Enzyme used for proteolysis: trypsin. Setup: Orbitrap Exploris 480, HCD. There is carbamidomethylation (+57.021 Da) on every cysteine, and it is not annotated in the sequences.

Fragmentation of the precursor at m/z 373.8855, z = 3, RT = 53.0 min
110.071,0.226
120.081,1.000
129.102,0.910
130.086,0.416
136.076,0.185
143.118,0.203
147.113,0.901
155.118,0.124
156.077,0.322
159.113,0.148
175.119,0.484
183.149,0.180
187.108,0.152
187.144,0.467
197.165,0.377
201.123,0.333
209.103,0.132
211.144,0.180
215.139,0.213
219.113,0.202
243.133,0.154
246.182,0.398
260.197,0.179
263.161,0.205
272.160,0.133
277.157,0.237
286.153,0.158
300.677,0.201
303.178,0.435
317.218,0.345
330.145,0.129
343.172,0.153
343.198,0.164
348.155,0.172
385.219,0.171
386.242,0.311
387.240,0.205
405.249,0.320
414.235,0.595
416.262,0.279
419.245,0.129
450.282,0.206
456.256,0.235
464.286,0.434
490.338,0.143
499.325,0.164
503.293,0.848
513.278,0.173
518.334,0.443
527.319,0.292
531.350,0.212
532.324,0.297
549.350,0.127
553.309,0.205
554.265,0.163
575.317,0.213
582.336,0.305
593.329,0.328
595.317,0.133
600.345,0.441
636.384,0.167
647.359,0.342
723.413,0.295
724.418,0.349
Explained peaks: [(147.113, "y1"), (246.182, "y2"), (317.218, "y3"), (159.113, "y3²⁺"), (464.286, "y4"), (593.329, "y5"), (343.198, "b3"), (414.235, "b4"), (527.319, "b5"), (129.102, "y1-H2O"), (130.086, "y1-NH3"), (575.317, "y5-H2O"), (211.144, "b2-NH3"), (386.242, "a4"), (499.325, "a5"), (330.145, "internal EFA-H2O"), (348.155, "internal EFA"), (120.081, "immonium F")]
Leading candidate: KVDAIEFAVK
Probability correct: 0.99
Modifications: none; Theoretical neutral mass: 1118.6336 Da; Precursor error: +1.0 ppm; Share of listed intensity explained: 38%; Stretches of unproven order: K1-D3